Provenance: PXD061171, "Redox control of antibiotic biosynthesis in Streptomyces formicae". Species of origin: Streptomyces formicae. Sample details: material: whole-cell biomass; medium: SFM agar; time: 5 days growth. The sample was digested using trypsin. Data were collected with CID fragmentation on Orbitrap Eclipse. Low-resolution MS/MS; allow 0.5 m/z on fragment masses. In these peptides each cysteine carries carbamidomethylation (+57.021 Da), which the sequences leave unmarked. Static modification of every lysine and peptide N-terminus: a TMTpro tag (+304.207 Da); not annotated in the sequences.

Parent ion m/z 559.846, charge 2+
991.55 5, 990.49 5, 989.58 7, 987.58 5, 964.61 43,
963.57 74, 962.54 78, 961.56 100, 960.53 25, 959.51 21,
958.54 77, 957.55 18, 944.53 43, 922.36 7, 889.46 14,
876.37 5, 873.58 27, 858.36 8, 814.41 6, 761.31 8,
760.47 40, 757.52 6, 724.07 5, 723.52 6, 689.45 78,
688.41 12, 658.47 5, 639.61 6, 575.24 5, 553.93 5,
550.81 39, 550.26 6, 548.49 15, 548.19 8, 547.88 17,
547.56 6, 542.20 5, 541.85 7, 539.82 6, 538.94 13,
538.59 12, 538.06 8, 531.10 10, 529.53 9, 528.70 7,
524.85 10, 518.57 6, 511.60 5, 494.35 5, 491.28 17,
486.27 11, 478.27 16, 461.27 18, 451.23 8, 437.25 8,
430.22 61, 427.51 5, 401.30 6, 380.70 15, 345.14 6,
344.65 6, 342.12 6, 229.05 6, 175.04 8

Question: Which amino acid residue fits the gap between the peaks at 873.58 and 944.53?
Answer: The gap comes to 70.95. The residue that fits is alanine (A), residue mass 71.04.

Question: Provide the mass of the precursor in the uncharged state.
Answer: By the relation M = (m/z − 1.00728) × 2, M is 1117.677 Da.

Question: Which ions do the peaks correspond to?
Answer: [(175.04, "y1 +R"), (430.22, "y4 +ALA"), (658.47, "y6 +VE"), (757.52, "y7 +V"), (461.27, "b2 +GV"), (689.45, "b4 +VE"), (760.47, "b5 +A"), (873.58, "b6 +L"), (944.53, "b7 +A"), (229.05, "y2-NH3"), (342.12, "y3-NH3"), (550.81, "p-H2O^2"), (761.31, "b5 iso1")]

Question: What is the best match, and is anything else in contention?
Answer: GVVEALAR (0.99)

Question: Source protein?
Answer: tRNA(Ile)-lysidine synthase (tilS, A0A291QD92), residues 234 to 241.

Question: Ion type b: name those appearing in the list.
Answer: b2, b4, b5, b6 and b7.